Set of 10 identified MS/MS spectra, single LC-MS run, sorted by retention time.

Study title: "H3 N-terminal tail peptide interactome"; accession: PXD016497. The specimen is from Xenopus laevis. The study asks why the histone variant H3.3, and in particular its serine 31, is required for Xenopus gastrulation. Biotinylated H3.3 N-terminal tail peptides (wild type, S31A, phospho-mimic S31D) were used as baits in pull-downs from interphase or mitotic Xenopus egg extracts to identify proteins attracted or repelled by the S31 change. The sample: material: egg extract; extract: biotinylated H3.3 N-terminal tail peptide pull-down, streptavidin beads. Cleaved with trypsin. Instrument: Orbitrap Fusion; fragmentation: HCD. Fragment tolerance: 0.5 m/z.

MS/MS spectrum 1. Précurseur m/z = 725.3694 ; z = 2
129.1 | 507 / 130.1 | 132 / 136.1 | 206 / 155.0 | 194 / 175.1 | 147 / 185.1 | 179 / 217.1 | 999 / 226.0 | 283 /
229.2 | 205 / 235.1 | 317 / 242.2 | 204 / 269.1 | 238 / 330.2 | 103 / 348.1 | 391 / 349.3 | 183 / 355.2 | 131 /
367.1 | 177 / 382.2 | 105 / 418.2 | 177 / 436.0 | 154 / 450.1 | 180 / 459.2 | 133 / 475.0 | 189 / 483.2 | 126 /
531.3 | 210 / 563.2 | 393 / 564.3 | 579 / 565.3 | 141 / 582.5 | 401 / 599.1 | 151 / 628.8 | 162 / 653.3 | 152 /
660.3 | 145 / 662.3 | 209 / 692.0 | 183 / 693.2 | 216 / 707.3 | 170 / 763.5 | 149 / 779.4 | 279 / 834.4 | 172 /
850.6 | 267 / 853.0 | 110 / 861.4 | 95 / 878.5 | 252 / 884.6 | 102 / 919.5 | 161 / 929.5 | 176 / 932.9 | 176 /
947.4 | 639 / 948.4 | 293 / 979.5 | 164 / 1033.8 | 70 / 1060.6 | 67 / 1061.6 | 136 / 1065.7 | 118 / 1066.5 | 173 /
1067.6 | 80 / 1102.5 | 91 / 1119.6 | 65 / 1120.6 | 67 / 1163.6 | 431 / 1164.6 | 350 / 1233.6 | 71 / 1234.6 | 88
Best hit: ATNPSTVSQPHIPT
Chance of being right: 0.99
Peak labels: b2-H2O = 155.0 | y2 = 217.1 | b3-H2O = 269.1 | y3 = 330.2 | b4-NH3 = 367.1 | y5 = 564.3 | y5 13C = 565.3 | y11^2+ = 582.5 | b7-H2O = 653.3 | y7 = 779.4 | y8-NH3 = 861.4 | y8 = 878.5 | y9 = 979.5 | y10 = 1066.5 | y10 13C = 1067.6 | b11-H2O = 1102.5 | b11 = 1120.6 | y11 = 1163.6 | y11 13C = 1164.6 | b12 = 1233.6

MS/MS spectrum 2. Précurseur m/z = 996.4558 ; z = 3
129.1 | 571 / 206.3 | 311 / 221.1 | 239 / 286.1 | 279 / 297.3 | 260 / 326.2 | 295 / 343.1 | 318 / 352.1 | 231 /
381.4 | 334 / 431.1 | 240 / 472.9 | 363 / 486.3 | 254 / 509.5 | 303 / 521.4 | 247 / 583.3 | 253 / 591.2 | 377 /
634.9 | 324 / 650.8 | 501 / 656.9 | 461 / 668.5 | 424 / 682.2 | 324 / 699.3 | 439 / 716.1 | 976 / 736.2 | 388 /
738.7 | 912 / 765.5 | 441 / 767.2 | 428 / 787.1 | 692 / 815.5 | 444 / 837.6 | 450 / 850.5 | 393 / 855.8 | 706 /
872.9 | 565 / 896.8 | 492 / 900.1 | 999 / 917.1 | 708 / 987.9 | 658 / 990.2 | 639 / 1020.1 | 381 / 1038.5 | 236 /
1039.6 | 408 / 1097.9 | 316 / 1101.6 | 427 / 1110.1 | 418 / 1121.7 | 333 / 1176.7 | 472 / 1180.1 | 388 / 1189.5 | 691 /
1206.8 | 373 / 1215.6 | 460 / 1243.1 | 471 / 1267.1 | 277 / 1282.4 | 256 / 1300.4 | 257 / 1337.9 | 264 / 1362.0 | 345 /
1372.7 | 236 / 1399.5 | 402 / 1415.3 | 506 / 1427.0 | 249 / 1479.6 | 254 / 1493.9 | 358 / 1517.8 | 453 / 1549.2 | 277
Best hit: RPREEEEDSTIETPEQIADDTDQQR
Chance of being right: 0.85
Other candidates: another sequence or form 0.15
Peak labels: a1 = 129.1 | y2-NH3 = 286.1 | y3 = 431.1 | b8^2+ or b4-H2O = 521.4 | b5 = 668.5 | b12^2+ = 736.2 | b13^2+ = 787.1 | b15^2+ = 900.1 | y10 = 1189.5

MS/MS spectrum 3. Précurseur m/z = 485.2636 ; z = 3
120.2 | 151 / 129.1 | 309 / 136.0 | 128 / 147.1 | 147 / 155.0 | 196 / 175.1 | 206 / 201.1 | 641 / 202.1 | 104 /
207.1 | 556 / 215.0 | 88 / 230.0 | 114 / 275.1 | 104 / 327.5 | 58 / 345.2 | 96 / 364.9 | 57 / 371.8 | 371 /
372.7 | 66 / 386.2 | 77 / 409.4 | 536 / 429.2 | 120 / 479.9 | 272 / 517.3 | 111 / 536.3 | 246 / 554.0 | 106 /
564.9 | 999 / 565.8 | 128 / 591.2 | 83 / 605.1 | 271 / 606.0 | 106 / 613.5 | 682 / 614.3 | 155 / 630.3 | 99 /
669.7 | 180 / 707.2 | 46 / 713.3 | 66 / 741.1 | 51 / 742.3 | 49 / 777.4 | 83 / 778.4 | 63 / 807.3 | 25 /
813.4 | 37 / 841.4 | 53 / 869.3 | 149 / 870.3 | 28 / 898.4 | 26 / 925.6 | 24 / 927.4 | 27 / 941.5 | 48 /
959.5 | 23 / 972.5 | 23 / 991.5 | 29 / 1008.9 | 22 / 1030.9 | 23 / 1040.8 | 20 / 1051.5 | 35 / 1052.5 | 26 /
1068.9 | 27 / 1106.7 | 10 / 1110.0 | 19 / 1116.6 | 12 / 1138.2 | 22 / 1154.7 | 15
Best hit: DIPGLTDNTVPRR
Chance of being right: 0.99
Peak labels: y1 = 175.1 | a2 = 201.1 | y3^2+ = 215.0 | y6^2+ = 371.8 | y11^3+ = 409.4 | y7^2+ = 429.2 | y8^2+ = 479.9 | y9^2+ = 536.3 | y10^2+ = 564.9 | y11^2+ = 613.5 | y12^2+ = 669.7 | b9 = 927.4 | y8-NH3 = 941.5

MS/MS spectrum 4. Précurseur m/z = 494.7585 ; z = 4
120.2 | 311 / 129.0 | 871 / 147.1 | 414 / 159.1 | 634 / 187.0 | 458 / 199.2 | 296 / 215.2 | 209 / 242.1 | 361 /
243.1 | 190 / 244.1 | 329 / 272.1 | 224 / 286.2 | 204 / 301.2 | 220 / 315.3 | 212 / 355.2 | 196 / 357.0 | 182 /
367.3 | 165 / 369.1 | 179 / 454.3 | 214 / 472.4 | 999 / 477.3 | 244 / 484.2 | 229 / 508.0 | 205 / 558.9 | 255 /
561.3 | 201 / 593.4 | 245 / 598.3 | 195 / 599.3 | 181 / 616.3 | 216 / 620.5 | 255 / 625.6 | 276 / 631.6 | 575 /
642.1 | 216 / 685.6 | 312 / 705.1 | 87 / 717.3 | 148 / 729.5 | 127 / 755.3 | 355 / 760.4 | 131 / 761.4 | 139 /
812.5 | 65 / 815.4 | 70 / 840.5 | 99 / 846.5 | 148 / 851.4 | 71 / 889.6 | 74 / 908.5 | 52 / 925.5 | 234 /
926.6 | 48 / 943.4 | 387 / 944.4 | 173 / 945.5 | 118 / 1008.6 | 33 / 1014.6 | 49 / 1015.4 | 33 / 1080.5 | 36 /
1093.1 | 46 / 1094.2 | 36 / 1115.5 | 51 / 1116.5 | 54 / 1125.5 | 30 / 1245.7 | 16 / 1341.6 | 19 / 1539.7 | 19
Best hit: GEVFSVLETAPESHAFKK
Chance of being right: 0.99
Peak labels: F immonium = 120.2 | y1-H2O = 129.0 | y1 = 147.1 | a2 = 159.1 | b2 = 187.0 | b3 = 286.2 | y8^2+ = 472.4 | y9^2+ = 508.0 | y6 = 717.3 | y7 = 846.5 | b16^2+ = 851.4 | y8-H2O = 925.5 | y8-H2O 13C = 926.6 | y8 = 943.4 | y8 13C = 944.4 | y9 = 1014.6 | y10 = 1115.5

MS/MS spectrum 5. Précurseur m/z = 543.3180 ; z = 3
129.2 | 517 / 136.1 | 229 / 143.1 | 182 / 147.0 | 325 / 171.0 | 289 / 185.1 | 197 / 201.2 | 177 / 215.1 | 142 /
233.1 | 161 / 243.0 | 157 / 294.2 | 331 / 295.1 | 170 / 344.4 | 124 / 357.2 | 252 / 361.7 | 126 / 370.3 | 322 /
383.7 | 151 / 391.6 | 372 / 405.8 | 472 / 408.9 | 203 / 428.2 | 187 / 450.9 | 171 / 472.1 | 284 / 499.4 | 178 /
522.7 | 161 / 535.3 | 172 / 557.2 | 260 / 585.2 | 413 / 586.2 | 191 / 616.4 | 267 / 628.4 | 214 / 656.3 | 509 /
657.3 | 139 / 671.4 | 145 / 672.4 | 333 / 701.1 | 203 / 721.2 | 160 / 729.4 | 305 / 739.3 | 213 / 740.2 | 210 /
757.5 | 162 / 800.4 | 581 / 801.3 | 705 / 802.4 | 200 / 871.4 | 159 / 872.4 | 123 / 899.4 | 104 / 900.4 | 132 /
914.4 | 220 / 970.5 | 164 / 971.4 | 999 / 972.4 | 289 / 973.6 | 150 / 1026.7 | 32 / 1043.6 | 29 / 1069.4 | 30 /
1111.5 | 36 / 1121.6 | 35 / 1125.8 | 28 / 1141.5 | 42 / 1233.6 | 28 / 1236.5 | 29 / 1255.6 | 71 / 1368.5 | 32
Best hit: RDVTLATAALNELLK
Chance of being right: 0.99
Peak labels: a1 or y1-H2O = 129.2 | y1 = 147.0 | b7-H2O^2+ = 370.3 | b8-H2O^2+ = 405.8 | b4 = 472.1 | y10^2+ = 522.7 | b5 = 585.2 | b5 13C = 586.2 | y5 = 616.4 | b12^2+ = 628.4 | b6 = 656.3 | b6 13C = 657.3 | y6 = 729.4 | b7 = 757.5 | y7 = 800.4 | y8 = 871.4 | b9 = 899.4 | y10 = 1043.6 | b12 = 1255.6 | b13 = 1368.5

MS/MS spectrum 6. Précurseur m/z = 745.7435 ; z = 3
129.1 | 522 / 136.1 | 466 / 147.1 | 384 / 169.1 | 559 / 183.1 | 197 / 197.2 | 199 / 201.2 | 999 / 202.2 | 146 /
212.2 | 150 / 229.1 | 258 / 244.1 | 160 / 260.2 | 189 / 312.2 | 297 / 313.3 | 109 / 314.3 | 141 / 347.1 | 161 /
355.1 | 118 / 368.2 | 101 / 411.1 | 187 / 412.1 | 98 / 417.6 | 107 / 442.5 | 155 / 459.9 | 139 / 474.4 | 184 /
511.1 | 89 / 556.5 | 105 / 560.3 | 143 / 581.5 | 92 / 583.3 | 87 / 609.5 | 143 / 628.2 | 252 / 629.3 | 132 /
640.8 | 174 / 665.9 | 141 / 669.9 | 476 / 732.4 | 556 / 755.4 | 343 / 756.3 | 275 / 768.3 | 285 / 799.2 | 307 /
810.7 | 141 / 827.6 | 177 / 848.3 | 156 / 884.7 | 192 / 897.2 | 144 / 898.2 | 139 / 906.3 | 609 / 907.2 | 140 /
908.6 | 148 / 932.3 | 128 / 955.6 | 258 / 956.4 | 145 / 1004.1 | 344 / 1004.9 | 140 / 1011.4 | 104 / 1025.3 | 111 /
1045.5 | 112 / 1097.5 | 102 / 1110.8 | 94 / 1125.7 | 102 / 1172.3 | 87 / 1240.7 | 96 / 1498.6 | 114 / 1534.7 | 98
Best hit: DIPVDVVEEENIKPEGLVIK
Chance of being right: 0.99
Peak labels: y1-H2O = 129.1 | y1 = 147.1 | a2 = 201.2 | b2 = 229.1 | y2 = 260.2 | y8^2+ = 442.5 | y18^3+ = 669.9 | y7 = 755.4 | y14^2+ = 799.2 | y15^2+ = 848.3 | y16-H2O^2+ = 897.2 | y16^2+ = 906.3 | y17^2+ = 955.6 | y18^2+ = 1004.1 | b19^2+ = 1045.5 | y10 = 1110.8 | b10 = 1125.7

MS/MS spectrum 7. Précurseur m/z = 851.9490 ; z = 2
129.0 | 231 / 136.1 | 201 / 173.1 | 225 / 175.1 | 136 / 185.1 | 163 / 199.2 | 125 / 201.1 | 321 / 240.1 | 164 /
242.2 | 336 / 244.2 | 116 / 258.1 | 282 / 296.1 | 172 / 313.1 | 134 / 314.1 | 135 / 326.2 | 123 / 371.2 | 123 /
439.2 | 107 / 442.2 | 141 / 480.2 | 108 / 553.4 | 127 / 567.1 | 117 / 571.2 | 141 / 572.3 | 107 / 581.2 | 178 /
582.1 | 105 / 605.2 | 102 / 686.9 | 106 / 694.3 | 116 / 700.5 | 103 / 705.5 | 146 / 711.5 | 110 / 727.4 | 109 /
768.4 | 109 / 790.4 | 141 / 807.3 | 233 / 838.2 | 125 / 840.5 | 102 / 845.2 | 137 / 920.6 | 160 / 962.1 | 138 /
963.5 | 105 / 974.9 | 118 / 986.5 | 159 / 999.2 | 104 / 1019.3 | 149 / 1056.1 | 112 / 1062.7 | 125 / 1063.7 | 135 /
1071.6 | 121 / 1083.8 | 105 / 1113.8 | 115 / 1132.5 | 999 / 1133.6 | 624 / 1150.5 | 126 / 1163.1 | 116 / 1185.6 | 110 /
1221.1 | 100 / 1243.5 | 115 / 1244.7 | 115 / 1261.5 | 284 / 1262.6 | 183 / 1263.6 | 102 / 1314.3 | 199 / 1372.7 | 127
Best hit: EALQEPDILITDFAK
Chance of being right: 0.99
Peak labels: y1-H2O = 129.0 | a2 = 173.1 | b2 = 201.1 | b3-H2O = 296.1 | b3 = 314.1 | b4 = 442.2 | y4 = 480.2 | b5 = 571.2 | y5 = 581.2 | y6 = 694.3 | y7-NH3 = 790.4 | y7 = 807.3 | y8 = 920.6 | y10 = 1132.5 | y10 13C = 1133.6 | y11 = 1261.5 | y11 13C = 1262.6

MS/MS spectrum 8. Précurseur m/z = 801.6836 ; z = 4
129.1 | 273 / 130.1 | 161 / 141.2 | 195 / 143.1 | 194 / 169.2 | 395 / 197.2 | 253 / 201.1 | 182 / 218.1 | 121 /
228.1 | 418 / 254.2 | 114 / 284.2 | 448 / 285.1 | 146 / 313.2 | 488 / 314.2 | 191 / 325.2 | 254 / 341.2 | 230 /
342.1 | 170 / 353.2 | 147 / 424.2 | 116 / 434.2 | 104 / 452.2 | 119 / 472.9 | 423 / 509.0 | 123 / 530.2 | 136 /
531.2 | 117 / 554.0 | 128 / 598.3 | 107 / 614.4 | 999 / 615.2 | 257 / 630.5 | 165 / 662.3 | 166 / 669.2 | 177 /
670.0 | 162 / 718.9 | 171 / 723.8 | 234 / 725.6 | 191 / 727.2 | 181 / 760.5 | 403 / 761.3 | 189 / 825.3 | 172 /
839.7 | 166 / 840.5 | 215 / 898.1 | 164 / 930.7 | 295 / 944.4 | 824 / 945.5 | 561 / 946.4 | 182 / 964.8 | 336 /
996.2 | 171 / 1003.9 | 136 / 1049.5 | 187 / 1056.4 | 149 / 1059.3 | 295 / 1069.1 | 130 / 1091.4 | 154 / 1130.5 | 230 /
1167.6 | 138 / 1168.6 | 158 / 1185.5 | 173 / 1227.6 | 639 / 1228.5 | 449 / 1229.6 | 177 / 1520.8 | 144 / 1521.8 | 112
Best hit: LGGIPVGVVAVETRTVELSVPADPANLDSEAK
Chance of being right: 0.90
Peak labels: y1-H2O = 129.1 | a2 = 143.1 | y2-NH3 = 201.1 | y2 = 218.1 | b3 = 228.1 | a4 = 313.2 | b4 = 341.2 | y8^2+ = 424.2 | y4 = 434.2 | y9^2+ = 472.9 | y10^2+ = 530.2 | y12^2+ = 614.4 | y6 = 662.3 | b15^2+ = 725.6 | b17^2+ = 839.7 | b19-H2O^2+ = 930.7 | y9 = 944.4 | y9 13C = 945.5 | y10 = 1059.3 | y11 = 1130.5 | y12 = 1227.6 | y12 13C = 1228.5

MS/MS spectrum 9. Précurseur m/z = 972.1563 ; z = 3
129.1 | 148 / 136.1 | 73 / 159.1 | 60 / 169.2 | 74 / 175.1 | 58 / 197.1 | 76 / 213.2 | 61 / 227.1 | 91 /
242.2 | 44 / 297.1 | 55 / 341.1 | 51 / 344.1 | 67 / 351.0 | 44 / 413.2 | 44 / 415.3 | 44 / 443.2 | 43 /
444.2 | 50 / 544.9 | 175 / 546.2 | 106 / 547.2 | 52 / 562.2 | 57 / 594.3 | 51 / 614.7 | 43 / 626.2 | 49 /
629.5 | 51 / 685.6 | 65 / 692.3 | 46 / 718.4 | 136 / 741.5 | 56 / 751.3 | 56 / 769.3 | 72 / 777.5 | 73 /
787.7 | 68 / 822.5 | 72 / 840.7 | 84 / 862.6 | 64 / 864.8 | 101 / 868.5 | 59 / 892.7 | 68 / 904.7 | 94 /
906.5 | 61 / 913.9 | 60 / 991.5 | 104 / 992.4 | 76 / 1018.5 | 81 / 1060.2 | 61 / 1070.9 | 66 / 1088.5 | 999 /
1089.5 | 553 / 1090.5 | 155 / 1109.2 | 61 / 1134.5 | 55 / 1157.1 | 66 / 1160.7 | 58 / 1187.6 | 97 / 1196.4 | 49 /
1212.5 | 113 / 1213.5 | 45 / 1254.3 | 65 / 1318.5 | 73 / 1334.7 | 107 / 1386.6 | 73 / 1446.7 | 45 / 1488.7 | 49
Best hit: LKNPEWAPDFGEPVFVPSWGATVSGAR
Chance of being right: 0.90
Peak labels: W immonium = 159.1 | y1 = 175.1 | b4^2+ = 227.1 | b2 = 242.2 | y11^2+ = 544.9 | y12^2+ = 594.3 | y8 = 718.4 | b13^2+ = 741.5 | b7-NH3 = 822.5 | b15^2+ = 864.8 | b16^2+ = 913.9 | y10 = 991.5 | y10 13C = 992.4 | y11 = 1088.5 | y11 13C = 1089.5 | y12 = 1187.6 | y13 = 1334.7

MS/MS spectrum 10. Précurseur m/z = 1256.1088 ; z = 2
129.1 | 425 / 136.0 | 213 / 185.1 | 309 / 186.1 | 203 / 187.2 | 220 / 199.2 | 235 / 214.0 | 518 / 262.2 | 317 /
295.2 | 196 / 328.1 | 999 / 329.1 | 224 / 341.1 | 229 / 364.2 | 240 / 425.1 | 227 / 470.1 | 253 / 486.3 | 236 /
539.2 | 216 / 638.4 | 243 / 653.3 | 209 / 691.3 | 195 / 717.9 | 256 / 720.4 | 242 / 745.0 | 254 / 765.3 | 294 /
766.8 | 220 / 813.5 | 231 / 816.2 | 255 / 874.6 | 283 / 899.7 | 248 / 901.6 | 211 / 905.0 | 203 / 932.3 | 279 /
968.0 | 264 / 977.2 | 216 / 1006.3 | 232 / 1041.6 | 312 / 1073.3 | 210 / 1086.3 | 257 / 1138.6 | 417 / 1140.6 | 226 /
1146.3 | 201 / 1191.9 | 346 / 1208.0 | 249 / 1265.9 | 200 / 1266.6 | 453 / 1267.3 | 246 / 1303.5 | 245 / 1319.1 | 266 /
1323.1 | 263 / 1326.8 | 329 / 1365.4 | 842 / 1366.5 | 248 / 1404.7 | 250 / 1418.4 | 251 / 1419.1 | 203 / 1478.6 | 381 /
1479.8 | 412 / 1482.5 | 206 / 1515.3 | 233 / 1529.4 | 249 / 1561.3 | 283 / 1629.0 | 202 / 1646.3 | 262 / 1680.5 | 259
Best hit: VNNVEDYQAIVDAEWNILYDK
Chance of being right: 0.90
Peak labels: y1-H2O = 129.1 | Y immonium = 136.0 | b2 = 214.0 | y2 = 262.2 | b3 = 328.1 | y3 = 425.1 | b5-NH3 = 539.2 | b6-H2O = 653.3 | y6 = 765.3 | b7-H2O = 816.2 | b10 = 1146.3 | y10 = 1266.6 | y11 = 1365.4 | y11 13C = 1366.5 | y12 = 1478.6 | y12 13C = 1479.8